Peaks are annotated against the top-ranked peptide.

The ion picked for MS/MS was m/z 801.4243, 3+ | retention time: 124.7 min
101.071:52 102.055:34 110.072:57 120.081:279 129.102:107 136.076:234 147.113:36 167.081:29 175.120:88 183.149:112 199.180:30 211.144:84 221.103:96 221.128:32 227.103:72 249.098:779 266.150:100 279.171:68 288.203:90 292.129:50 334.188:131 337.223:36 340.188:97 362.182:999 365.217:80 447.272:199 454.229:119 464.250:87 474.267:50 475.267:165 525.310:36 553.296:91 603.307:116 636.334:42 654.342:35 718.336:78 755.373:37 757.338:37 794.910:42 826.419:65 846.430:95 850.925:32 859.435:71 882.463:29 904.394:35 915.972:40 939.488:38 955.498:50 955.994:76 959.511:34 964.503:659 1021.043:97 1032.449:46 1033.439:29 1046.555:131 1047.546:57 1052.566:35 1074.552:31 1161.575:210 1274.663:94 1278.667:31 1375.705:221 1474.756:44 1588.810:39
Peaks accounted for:
101.071  immonium Q
102.055  immonium E
110.072  immonium H
175.120  y1
183.149  internal IP-CO
211.144  internal IP
221.103  a2
249.098  b2
288.203  y2
334.188  a3
340.188  internal PLE
362.182  b3
447.272  a4
454.229  internal PLEN
474.267  y4
475.267  b4
553.296  internal PLENV
603.307  y5
654.342  internal PLENVT
718.336  y6
794.910  y14++
846.430  y7
850.925  y15-NH3++
859.435  y15++
915.972  y16++
955.498  y17-H2O++
955.994  b17-H2O++
959.511  y8
964.503  y17++
1021.043  y18++
1046.555  y9
1161.575  y10
1274.663  y11
1375.705  y12
1474.756  y13
1588.810  y14
Leading candidate: (pyro)-QHIIPLENVTIDSIKDEGELR
ID confidence: 99%
Mods: cyclisation to pyroglutamate on the N-terminus; Formula: C105H172N28O36; Theoretical neutral mass: 2401.2489 Da; Mass error: +0.9 ppm; Source protein: Pleckstrin homology domain-containing family F member 2 (Plekhf2, Q91WB4); Location: 77-97; Precursor neutral mass: 2401.251 Da
Probably co-isolated: TFC(cam)GTPDYIAPEIIAYQPYGK (3+, m/z 802.06): y1 147.113, y4 464.250, y6 755.373, y8 939.488, y11 1278.667

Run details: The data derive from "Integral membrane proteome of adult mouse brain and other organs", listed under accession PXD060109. Species sampled: Mus musculus. Recorded for this sample: genotype: wild type; material: spleen; extract: integral membrane fraction (carbonate-extracted); time: adult. Protease: trypsin.